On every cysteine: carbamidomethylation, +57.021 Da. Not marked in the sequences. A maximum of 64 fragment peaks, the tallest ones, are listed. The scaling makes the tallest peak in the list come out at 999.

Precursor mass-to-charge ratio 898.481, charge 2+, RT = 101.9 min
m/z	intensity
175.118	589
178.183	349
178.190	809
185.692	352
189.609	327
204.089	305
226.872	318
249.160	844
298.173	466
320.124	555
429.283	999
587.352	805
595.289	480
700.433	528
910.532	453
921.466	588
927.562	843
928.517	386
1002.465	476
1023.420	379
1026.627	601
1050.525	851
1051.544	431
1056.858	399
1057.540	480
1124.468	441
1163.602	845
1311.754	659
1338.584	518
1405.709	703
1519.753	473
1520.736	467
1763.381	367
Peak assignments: 320.124 [b3-H2O] | 429.283 [y4] | 587.352 [y6] | 700.433 [y7] | 910.532 [y9-NH3] | 927.562 [y9] | 1026.627 [y10] | 1311.754 [y13]
Interpretation: YSSFGDLVQVLGTPGKK
Estimated probability: 0.90
Modified residues: none
Molecular formula: C82H130N20O25
Monoisotopic mass: 1794.9516 Da
Bond coverage: 6 of 16
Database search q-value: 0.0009
Protein: NHL repeat-containing protein 3 (NHLRC3, Q5JS37)
Location: 138-154
Organism: Homo sapiens
Measured neutral mass: 1794.947 Da
Order taken from the database: Y1-F4, G5-L7, Q9-V10, G12-T13, P14-K17

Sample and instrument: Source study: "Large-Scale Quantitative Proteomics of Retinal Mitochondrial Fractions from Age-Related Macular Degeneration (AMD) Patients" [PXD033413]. Origin (species): Homo sapiens. Experimental condition: material: retinal pigment epithelium, organelle-enriched fraction; clinical group: early AMD (Minnesota Grading System stage 2). Protein digestion was performed with trypsin. What were the spectra measured on? Orbitrap Fusion Lumos.